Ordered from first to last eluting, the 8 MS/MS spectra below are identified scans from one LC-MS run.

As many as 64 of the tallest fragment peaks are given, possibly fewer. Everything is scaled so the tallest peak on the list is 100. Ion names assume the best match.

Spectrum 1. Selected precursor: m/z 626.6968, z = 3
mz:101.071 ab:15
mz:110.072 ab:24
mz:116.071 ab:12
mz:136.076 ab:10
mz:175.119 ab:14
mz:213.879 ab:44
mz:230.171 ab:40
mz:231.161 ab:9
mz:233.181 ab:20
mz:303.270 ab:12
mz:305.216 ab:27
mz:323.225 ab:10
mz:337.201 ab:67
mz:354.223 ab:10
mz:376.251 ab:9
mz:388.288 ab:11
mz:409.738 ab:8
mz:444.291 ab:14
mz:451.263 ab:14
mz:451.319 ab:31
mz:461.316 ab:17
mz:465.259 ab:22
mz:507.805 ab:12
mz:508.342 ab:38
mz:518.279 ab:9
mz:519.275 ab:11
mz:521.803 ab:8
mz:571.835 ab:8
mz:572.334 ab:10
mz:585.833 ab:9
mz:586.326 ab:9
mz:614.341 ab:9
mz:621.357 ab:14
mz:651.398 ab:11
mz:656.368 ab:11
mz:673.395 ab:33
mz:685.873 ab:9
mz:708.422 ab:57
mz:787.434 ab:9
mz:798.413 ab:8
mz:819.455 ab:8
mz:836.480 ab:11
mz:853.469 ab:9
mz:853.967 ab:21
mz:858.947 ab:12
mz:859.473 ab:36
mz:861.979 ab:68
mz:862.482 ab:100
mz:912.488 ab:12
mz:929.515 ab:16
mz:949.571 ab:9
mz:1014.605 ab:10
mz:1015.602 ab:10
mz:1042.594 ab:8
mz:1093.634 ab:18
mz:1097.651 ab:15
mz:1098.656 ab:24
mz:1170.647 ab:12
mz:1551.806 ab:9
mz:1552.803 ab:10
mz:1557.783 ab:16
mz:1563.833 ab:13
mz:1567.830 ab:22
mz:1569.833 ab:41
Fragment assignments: y1 at 451.319, y2 at 508.342, y3 at 651.398, y4 at 708.422, y5 at 836.480, y6 at 949.571, b1 at 461.316, b1^2+ at 231.161, b3 at 673.395, b3^2+ at 337.201, b5 at 929.515, b5^2+ at 465.259, b6 at 1042.594, b6^2+ at 521.803, b7 at 1170.647, b7^2+ at 585.833, b8^2+ at 614.341, b9^2+ at 685.873, y5-NH3 at 819.455, y5-H2O^2+ at 409.738, b3-NH3 at 656.368, b5-NH3 at 912.488, a6 at 1014.605, imm. Q at 101.071, tag ion at 305.216, a6 isotope at 1015.602
ID: (tmtpro)-RPDQQLQGE(me)GK(tmtpro), 90%
Protein: SERPINE1 mRNA-binding protein 1 (SERBP1, Q8NC51) | Protein positions: 112-122

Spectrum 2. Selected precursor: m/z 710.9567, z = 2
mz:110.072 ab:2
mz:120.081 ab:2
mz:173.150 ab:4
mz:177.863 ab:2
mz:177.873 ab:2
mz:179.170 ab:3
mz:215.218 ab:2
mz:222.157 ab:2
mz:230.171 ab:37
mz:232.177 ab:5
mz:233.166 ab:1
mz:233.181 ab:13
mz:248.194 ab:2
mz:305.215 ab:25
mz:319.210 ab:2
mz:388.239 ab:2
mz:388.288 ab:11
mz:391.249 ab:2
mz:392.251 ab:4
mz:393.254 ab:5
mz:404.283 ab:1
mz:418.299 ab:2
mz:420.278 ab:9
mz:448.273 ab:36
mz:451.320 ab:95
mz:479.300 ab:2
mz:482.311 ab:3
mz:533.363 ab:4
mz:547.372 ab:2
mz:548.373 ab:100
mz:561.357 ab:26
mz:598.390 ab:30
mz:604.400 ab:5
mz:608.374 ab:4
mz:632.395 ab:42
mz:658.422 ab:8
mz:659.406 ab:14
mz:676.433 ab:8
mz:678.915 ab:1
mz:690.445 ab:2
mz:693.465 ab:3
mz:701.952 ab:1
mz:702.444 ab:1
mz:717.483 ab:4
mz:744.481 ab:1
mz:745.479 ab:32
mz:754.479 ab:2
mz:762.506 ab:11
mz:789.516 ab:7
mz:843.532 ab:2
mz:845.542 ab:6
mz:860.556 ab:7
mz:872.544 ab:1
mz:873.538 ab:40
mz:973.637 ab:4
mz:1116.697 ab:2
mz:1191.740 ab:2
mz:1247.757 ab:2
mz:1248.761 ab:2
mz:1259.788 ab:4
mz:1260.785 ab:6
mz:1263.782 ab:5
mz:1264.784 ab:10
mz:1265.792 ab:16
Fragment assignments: y1 at 451.320, y2 at 548.373, y3 at 676.433, y4 at 789.516, y5 at 860.556, y6 at 973.637, b1 at 448.273, b2 at 561.357, b3 at 632.395, b4 at 745.479, b5 at 873.538, y3-H2O at 658.422, y3-NH3 at 659.406, y5-NH3 at 843.532, a1 at 420.278, a2 at 533.363, a3 at 604.400, a4 at 717.483, a5 at 845.542, precursor-H2O^2+ at 701.952, precursor-NH3^2+ at 702.444, tag ion at 305.215
ID: (tmtpro)-E(me)LALQPK(tmtpro), 90%
Protein: Glycine--tRNA ligase (GARS1, P41250) | Protein positions: 109-115

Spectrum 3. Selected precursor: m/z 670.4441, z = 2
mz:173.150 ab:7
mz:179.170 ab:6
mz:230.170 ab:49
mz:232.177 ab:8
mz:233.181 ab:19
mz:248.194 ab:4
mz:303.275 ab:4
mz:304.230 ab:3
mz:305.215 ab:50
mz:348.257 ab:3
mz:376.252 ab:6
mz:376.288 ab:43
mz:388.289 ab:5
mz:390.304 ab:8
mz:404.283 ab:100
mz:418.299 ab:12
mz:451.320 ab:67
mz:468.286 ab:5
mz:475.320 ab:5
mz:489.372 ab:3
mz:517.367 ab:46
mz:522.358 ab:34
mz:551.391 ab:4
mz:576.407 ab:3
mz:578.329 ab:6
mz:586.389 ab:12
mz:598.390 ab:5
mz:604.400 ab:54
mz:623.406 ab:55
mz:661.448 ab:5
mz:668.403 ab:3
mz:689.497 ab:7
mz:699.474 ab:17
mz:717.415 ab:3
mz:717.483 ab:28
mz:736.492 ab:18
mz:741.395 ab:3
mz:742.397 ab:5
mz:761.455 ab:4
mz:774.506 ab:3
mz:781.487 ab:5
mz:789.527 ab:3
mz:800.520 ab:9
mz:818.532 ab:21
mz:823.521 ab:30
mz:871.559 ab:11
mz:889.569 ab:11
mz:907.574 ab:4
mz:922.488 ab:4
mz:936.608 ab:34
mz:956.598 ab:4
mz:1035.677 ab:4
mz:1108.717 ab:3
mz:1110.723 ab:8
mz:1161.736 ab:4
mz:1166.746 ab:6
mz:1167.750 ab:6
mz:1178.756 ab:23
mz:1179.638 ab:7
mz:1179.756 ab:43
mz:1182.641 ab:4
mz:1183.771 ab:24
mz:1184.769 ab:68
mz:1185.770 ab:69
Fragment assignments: y1 at 451.320, y2 at 522.358, y3 at 623.406, y4 at 736.492, y5 at 823.521, y6 at 936.608, b1 at 404.283, b2 at 517.367, b3 at 604.400, b4 at 717.483, b5 at 818.532, b6 at 889.569, b3-H2O at 586.389, b4-H2O at 699.474, b5-H2O at 800.520, b6-H2O at 871.559, a1 at 376.288, a2 at 489.372, a3 at 576.407, tag ion at 305.215
ID: (tmtpro)-VLSITAK(tmtpro), 99%
Protein: 26S proteasome non-ATPase regulatory subunit 1 (PSMD1, Q99460) | Protein positions: 832-838 | Cleavage: one end was not made by the enzyme

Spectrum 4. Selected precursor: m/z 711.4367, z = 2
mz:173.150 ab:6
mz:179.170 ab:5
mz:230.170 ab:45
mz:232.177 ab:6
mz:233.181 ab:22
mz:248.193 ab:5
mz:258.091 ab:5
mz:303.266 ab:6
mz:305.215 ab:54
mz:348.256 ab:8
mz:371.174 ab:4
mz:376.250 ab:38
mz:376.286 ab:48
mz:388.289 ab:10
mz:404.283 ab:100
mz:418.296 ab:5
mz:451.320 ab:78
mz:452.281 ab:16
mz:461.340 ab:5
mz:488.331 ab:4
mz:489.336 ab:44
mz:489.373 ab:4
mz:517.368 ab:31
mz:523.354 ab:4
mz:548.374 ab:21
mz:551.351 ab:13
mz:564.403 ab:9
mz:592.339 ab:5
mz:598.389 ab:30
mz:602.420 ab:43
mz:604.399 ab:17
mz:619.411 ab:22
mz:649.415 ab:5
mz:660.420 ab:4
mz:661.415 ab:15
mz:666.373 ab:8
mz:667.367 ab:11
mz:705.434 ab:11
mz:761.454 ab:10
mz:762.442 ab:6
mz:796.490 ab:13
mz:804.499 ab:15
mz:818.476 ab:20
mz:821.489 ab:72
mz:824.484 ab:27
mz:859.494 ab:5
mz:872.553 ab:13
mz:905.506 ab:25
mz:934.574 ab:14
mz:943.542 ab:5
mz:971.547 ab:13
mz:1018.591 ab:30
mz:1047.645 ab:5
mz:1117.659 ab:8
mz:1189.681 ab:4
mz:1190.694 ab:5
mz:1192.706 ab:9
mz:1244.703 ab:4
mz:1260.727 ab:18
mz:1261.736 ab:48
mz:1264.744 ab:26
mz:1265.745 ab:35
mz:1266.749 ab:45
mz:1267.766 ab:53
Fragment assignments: y1 at 451.320, y2 at 598.389, y3 at 761.454, y4 at 818.476, y5 at 905.506, y6 at 1018.591, b1 at 404.283, b2 at 517.368, b3 at 604.399, b4 at 661.415, b5 at 824.484, b6 at 971.547, a1 at 376.286, a2 at 489.373, a5 at 796.490, tag ion at 305.215
ID: (tmtpro)-VLSGYFK(tmtpro), 99%
Protein: Protein PRRC2C (PRRC2C, Q9Y520) | Protein positions: 659-665 | Cleavage: one end was not made by the enzyme

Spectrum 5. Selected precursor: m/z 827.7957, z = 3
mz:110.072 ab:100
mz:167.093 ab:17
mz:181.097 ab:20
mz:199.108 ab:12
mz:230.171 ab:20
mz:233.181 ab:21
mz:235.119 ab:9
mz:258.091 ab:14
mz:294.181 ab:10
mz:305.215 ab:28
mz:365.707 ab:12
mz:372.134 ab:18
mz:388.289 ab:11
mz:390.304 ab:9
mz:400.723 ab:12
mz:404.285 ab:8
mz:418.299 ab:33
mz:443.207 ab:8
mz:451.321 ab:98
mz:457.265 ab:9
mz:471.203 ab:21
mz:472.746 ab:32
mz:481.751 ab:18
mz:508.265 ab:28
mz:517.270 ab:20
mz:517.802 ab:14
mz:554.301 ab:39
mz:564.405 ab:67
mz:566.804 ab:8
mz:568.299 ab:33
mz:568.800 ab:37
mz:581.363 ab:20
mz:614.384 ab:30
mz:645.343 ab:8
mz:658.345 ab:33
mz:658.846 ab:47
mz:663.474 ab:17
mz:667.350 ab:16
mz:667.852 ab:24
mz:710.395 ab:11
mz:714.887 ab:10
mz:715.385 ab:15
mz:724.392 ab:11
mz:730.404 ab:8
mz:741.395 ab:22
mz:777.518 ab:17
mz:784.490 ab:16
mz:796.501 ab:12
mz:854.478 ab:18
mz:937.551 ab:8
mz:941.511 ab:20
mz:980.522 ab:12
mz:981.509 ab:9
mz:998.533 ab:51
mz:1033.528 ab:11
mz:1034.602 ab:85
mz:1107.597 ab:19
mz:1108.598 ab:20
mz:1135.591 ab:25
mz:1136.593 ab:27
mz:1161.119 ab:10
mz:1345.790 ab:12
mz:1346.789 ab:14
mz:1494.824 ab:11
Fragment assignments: y1 at 451.321, y2 at 564.405, y3 at 663.474, y4 at 777.518, y5 at 937.551, y6 at 1034.602, y6^2+ at 517.802, y9 at 1345.790, b1 at 418.299, b2 at 581.363, b3 at 741.395, b4 at 854.478, b5 at 941.511, b6 at 998.533, b7 at 1135.591, b7^2+ at 568.299, b9^2+ at 667.350, b6-H2O at 980.522, b9-H2O^2+ at 658.345, b10-H2O^2+ at 714.887, a1 at 390.304, a7 at 1107.597, int. PT-H2O at 181.097, int. PT at 199.108, int. HP at 235.119, int. PC(cam) at 258.091, int. PC(cam)N at 372.134, int. PC(cam)NV at 471.203, imm. H at 110.072, tag ion at 305.215, b7^2+ isotope at 568.800, b9-H2O^2+ isotope at 658.846, b9^2+ isotope at 667.852, b10-H2O^2+ isotope at 715.385, a7 isotope at 1108.598, b7 isotope at 1136.593, y9 isotope at 1346.789
ID: (tmtpro)-LYC(cam)LSGHPTLPC(cam)NVLK(tmtpro) picked at isotope +1, 99%
Protein: Integrator complex subunit 9 (INTS9, Q9NV88) | Protein positions: 3-18

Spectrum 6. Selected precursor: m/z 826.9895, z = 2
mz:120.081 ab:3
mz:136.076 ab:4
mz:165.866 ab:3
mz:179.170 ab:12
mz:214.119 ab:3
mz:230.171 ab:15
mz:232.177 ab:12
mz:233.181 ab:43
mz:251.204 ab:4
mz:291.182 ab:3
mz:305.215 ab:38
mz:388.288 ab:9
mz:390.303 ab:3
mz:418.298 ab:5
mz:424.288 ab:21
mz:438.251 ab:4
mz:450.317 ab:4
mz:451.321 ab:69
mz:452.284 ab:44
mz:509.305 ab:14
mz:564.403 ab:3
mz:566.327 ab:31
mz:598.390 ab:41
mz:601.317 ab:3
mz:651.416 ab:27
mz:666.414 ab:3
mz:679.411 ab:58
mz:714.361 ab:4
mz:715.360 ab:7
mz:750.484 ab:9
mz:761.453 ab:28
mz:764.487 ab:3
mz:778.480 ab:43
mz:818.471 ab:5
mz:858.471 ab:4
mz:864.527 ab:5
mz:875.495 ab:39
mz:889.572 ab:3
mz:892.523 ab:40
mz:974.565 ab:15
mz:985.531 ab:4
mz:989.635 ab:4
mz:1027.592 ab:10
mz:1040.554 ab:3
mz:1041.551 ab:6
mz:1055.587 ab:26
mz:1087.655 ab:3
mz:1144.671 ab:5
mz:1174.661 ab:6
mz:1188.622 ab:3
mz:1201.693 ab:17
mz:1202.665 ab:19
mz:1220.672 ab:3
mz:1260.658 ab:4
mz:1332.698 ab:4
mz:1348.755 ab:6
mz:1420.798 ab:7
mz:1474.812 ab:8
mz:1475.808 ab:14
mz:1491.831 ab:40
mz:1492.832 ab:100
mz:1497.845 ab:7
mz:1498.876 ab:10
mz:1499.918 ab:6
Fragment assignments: y1 at 451.321, y2 at 598.390, y3 at 761.453, y4 at 875.495, y4^2+ at 438.251, y5 at 974.565, y6 at 1087.655, y7 at 1144.671, y8 at 1201.693, b1 at 452.284, b2 at 509.305, b3 at 566.327, b4 at 679.411, b5 at 778.480, b6 at 892.523, b7 at 1055.587, b8 at 1202.665, y4-NH3 at 858.471, a1 at 424.288, a4 at 651.416, a5 at 750.484, a6 at 864.527, a7 at 1027.592, a8 at 1174.661, precursor-NH3^2+ at 818.471, int. VN at 214.119, imm. F at 120.081, imm. Y at 136.076, tag ion at 305.215
ID: (tmtpro)-FGGLVNYFK(tmtpro), 99%
Protein: Synaptosomal-associated protein 29 (SNAP29, O95721) | Protein positions: 116-124 | Cleavage: one end was not made by the enzyme

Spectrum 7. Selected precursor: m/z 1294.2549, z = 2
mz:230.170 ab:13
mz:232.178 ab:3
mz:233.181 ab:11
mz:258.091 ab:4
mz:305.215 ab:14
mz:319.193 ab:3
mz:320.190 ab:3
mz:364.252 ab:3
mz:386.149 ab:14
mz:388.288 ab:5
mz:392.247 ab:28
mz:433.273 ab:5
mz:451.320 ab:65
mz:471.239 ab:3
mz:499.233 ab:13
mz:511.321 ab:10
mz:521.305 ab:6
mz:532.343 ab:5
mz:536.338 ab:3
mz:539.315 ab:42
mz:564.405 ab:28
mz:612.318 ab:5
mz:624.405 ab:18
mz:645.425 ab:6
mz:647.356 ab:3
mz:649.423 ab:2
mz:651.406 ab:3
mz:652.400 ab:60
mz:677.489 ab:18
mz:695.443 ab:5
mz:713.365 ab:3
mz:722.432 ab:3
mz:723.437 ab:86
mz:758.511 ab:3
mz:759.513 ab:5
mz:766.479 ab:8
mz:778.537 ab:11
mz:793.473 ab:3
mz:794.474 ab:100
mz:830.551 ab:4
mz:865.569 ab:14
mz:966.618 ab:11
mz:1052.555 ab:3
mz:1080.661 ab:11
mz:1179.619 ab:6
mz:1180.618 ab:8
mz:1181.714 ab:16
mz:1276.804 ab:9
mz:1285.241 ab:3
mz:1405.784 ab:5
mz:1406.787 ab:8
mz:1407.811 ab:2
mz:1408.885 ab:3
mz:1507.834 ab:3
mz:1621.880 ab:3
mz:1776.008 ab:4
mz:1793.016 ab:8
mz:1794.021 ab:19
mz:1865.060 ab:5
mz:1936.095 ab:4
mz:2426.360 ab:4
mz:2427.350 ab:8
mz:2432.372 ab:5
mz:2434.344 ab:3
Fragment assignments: y1 at 451.320, y2 at 564.405, y3 at 677.489, y4 at 778.537, y5 at 865.569, y6 at 966.618, y7 at 1080.661, y8 at 1181.714, y13 at 1793.016, b1 at 392.247, b2 at 539.315, b3 at 652.400, b4 at 723.437, b5 at 794.474, b8 at 1179.619, b10 at 1405.784, y10-H2O^2+ at 695.443, y13-NH3 at 1776.008, b2-H2O at 521.305, a1 at 364.252, a2 at 511.321, a3 at 624.405, a5 at 766.479, precursor-NH3^2+ at 1285.241, int. PC(cam) at 258.091, int. PC(cam)Q at 386.149, int. PC(cam)QI at 499.233, int. PC(cam)QII at 612.318, int. PC(cam)QIIT at 713.365, tag ion at 305.215, b8 isotope at 1180.618, b10 isotope at 1406.787, y13 isotope at 1794.021
ID: (tmtpro)-SFIAAPC(cam)QIITNTSTLLK(tmtpro) picked at isotope +1, 98%
Protein: Shugoshin 1 (SGO1, Q5FBB7) | Protein positions: 38-55

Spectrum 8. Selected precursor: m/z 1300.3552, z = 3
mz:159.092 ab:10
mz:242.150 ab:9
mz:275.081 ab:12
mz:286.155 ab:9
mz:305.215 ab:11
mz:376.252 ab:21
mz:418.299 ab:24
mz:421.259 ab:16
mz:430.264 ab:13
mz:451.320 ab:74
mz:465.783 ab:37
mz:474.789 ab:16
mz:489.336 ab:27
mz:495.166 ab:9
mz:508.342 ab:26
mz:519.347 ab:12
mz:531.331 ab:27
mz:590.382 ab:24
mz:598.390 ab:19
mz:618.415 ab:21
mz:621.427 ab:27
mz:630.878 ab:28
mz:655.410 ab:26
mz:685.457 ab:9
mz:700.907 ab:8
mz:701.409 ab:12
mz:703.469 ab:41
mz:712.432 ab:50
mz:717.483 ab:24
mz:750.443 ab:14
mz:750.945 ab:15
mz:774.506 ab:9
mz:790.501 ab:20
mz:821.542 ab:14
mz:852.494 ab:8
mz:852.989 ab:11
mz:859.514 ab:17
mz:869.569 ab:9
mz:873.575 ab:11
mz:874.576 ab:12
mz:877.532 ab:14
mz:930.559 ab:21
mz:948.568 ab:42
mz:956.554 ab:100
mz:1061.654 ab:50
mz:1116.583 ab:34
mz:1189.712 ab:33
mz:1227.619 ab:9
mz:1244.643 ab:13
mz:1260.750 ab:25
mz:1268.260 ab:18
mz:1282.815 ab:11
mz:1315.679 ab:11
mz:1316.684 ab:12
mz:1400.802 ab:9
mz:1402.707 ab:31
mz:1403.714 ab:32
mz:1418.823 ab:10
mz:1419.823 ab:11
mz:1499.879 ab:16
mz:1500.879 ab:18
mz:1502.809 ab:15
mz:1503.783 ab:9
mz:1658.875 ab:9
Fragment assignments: y1 at 451.320, y2 at 598.390, y3 at 655.410, y4 at 712.432, y6 at 956.554, y7 at 1116.583, y8 at 1244.643, y9 at 1315.679, y10 at 1402.707, b1 at 376.252, b2 at 489.336, b3 at 590.382, b4 at 703.469, b5 at 790.501, b6 at 877.532, b7 at 948.568, b8 at 1061.654, b9 at 1189.712, b10 at 1260.750, b12 at 1418.823, y8-NH3 at 1227.619, b4-H2O at 685.457, b7-H2O at 930.559, b12-H2O at 1400.802, b13-H2O at 1499.879, int. LQ at 242.150, int. NC(cam) at 275.081, int. VW at 286.155, int. NC(cam)YG at 495.166, imm. W at 159.092, tag ion at 305.215, y9 isotope at 1316.684, y10 isotope at 1403.714, b12 isotope at 1419.823, b13-H2O isotope at 1500.879
ID: (tmtpro)-AITISSALQAGTVWVNC(cam)YGVVSAQC(cam)PFGGFK(tmtpro) picked at isotope +2, 98%
Protein: Aldehyde dehydrogenase 1A1 (ALDH1A1, P00352) | Protein positions: 440-470

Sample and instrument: Biological source: Homo sapiens. The sample: material: cells; health: childhood B cell precursor acute lymphoblastic leukemia; extract: soluble protein after heat treatment; fraction: 56. The sample was digested using trypsin. Instrument: Q Exactive HF; fragmentation: HCD.